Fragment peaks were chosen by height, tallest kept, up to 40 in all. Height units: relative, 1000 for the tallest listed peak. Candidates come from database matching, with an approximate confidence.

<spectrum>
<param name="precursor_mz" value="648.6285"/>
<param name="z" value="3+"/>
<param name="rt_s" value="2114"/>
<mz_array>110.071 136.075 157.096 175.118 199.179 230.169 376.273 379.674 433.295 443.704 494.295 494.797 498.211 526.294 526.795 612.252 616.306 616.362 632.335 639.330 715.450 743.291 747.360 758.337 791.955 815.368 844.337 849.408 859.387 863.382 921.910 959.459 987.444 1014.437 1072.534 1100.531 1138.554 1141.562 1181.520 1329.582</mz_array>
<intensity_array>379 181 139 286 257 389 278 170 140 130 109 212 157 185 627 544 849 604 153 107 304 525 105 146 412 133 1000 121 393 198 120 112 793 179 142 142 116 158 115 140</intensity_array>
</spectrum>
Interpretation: TPERYPDAGLTMNYC[+57.0215]R (0.99)
Calculated mass: 1942.8666 Da
Mass error: -1.5 ppm
Species: Felis catus
Fragment assignments: 136.075 Imm-Y, 175.118 y1, 498.211 y3, 612.252 y4, 743.291 y5, 758.337 int PERYPD, 844.337 y6, 859.387 b7, 921.910 y15²⁺, 987.444 b9, 1014.437 y8, 1072.534 a10, 1100.531 b10

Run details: The sample is from Felis catus. Sample details: material: kidney medulla. For digestion, trypsin was used. The peptides were measured on Orbitrap Fusion Lumos.